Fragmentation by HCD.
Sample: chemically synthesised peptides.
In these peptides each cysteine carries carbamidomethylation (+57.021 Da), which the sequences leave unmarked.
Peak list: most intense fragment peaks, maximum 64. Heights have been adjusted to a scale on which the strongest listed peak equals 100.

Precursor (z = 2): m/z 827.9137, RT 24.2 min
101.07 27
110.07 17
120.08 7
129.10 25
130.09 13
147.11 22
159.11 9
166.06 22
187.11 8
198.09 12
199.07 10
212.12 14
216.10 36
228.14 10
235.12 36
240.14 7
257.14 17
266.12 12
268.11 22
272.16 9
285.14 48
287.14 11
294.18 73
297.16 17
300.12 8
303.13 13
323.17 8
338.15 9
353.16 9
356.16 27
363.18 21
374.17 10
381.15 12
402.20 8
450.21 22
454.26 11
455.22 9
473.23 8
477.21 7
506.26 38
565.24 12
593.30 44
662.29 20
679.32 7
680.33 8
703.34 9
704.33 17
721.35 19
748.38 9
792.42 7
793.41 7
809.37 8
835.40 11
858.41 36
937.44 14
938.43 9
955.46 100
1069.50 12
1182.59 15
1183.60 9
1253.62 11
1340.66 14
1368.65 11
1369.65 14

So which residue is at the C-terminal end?
Lysine, written K.

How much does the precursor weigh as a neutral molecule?
1653.813 Da, i.e. (m/z − 1.00728) × 2.

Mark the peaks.
  147.11 y1
  294.18 y2
  506.26 y4
  593.30 y5
  721.35 y6
  858.41 y7
  955.46 y8
  1069.50 y9
  1182.59 y10
  1253.62 y11
  1340.66 y12
  187.11 b2
  402.20 b4
  473.23 b5
  129.10 y1-H2O
  130.09 y1-NH3
  703.34 y6-H2O
  704.33 y6-NH3
  937.44 y8-H2O
  938.43 y8-NH3
  297.16 b3-H2O
  455.22 b5-H2O
  159.11 a2
  198.09 internal SQ-H2O
  216.10 internal SQ
  228.14 internal LN
  235.12 internal PH
  266.12 internal HQ
  272.16 internal SAL
  287.14 internal QSA
  300.12 internal SPD
  303.13 internal SQS
  353.16 internal HQS
  363.18 internal PHQ
  374.17 internal SQSA
  450.21 internal PHQS
  101.07 imm Q
  110.07 imm H
  120.08 imm F

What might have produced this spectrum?
VSQSALNPHQSPDFK
Conf.: near certain, 99%

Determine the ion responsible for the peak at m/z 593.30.
Assignment for m/z 593.30: y5, i.e. the last 5 residues (SPDFK), charge 1+.

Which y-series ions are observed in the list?
y1, y2, y4, y5, y6, y7, y8, y9, y10, y11 and y12.

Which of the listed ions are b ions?
b2, b4 and b5.